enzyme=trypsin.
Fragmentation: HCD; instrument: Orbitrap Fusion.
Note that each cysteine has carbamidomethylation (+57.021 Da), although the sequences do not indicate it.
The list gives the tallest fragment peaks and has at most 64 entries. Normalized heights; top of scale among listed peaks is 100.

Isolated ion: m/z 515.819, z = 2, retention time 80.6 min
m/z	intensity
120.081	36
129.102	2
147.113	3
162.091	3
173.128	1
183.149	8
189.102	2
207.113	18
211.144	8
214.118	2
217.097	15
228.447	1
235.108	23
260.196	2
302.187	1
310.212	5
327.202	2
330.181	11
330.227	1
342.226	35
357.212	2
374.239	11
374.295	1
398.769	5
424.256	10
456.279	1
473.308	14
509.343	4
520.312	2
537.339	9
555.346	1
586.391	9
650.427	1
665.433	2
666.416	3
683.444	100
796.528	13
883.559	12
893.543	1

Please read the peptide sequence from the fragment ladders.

Precursor: m/z 515.819; charge: 2+; neutral mass: 1029.623 Da.

y ladder, read from the C-terminal end, beginning with water plus a proton (19.018):
y1 147.113: +128.095 = K
y2 260.196: +113.083 = L/I
y3 374.239: +114.043 = N
y4 473.308: +99.069 = V
y5 586.391: +113.083 = L/I
y6 683.444: +97.053 = P
y7 796.528: +113.084 = L/I
y8 883.559: +87.031 = S
The whole peptide (MH+) lies 147.07 above the last y ion, matching F

We match the spectrum to FSLPIVNLK, calculated mass 1029.622 Da. These steps cannot tell L from I.

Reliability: high
Peak identities:
120.08 → Imm-F
129.10 → y1-H2O
147.11 → y1
183.15 → LP-CO internal
207.11 → a2
211.14 → LP internal
214.12 → VN internal
217.10 → b2-H2O
235.11 → b2
260.20 → y2
310.21 → PIV internal
327.20 → IVN internal
330.18 → b3-H2O
342.23 → y6 2+
357.21 → y3-NH3
374.24 → y3
398.77 → y7 2+
424.26 → PIVN internal
456.28 → y4-NH3
473.31 → y4
537.34 → PIVNL internal
586.39 → y5
666.42 → y6-NH3
683.44 → y6
796.53 → y7
883.56 → y8